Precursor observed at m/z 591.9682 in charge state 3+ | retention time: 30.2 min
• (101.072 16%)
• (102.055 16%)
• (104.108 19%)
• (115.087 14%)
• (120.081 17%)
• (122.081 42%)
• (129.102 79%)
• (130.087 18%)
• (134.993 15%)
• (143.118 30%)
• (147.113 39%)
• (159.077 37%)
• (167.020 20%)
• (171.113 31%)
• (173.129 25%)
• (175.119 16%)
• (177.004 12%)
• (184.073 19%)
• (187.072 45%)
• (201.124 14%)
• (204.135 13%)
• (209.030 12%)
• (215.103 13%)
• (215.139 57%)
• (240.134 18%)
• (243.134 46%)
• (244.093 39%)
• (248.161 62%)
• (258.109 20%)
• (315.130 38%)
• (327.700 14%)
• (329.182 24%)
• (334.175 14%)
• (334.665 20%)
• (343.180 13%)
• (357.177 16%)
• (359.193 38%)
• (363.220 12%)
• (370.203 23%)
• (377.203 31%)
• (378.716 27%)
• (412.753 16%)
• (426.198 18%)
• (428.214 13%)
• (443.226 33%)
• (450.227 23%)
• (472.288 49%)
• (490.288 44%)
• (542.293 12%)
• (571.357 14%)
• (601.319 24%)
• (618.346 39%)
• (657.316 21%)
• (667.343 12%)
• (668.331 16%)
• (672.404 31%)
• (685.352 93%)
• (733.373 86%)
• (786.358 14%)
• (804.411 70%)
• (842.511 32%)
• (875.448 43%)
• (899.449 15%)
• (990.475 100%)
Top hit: LEKENAVDAADQLETK
P(correct): 99%
Alternatives: none in contention
Chemical formula: C74H124N20O30 | Calculated monoisotopic mass: 1772.8792 Da | Mass error: +2.0 ppm | Explained intensity: 70% | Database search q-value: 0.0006 | Stretches of unproven order: L1-E2, K3-A6
Marked peaks:
- imm. Q, 101.072
- imm. E, 102.055
- y1-H2O, 129.102
- y1-NH3, 130.087
- AV-CO internal, 143.118
- y1, 147.113
- DA-CO internal, 159.077
- AV internal, 171.113
- DA internal, 187.072
- VD internal, 215.103
- a2, 215.139
- b2, 243.134
- EN internal, 244.093
- y2, 248.161
- DAA internal, 258.109
- ENA internal, 315.130
- b6-H2O^2, 334.175
- b6-NH3^2, 334.665
- b6^2, 343.180
- DQL internal, 357.177
- y3-H2O, 359.193
- y3, 377.203
- ADQL internal, 428.214
- KENA internal, 443.226
- b8^2, 450.227
- y4, 490.288
- y5-NH3, 601.319
- y5, 618.346
- b6-H2O, 667.343
- b6-NH3, 668.331
- b6, 685.352
- y6, 733.373
- y7, 804.411
- y8, 875.448
- b8, 899.449
- y9, 990.475

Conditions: Sample species: Macrostomum lignano. Experimental condition: strain: DV1. The protein sample was treated with trypsin for digestion. For these measurements the instrument was Q Exactive and fragmentation was done by HCD.